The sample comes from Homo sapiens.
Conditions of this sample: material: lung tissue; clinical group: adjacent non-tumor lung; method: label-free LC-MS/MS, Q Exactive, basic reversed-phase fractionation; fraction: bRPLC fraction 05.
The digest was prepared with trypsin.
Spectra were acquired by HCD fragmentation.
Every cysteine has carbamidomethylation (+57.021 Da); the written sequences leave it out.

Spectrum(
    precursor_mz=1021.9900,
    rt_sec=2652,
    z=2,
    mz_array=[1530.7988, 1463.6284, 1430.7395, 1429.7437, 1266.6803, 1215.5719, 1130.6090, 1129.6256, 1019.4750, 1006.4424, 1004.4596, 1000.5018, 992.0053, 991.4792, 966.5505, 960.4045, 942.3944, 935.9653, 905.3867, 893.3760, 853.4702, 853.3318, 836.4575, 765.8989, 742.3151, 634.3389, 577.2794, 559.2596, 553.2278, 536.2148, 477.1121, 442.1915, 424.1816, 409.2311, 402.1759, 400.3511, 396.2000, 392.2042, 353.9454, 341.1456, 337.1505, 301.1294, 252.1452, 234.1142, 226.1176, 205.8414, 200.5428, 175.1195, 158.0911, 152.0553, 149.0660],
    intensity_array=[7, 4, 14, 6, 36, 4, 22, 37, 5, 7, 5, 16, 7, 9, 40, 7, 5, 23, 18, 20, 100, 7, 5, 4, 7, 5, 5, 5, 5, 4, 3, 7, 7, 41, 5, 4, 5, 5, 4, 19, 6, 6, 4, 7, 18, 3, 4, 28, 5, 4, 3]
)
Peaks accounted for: 175.1195 is y1, 409.2311 is y3, 853.4702 is y7, 966.5505 is y8, 1129.6256 is y9, 1266.6803 is y10, 1429.7437 is y11, 1530.7988 is y12, 765.8989 is y12 2+, 935.9653 is y15 2+, 158.0911 is y1-NH3, 392.2042 is y3-NH3, 226.1176 is internal-PQ, 301.1294 is internal-YH, 341.1456 is internal-PQD, 402.1759 is internal-TYH, 442.1915 is internal-PQDT, 577.2794 is internal-YHYL, 742.3151 is internal-PQDTYH
Call: (+43.01)-EPQDTYHYLPFSLPHR - 99%
PTMs: carbamylation on the N-terminus
Molecular formula: C94H131N25O27
Calculated monoisotopic mass: 2041.9646 Da
Protein match: Clusterin (CLU, P10909)
Protein positions: 199-214
Organism: Homo sapiens
Neutral mass: 2041.965 Da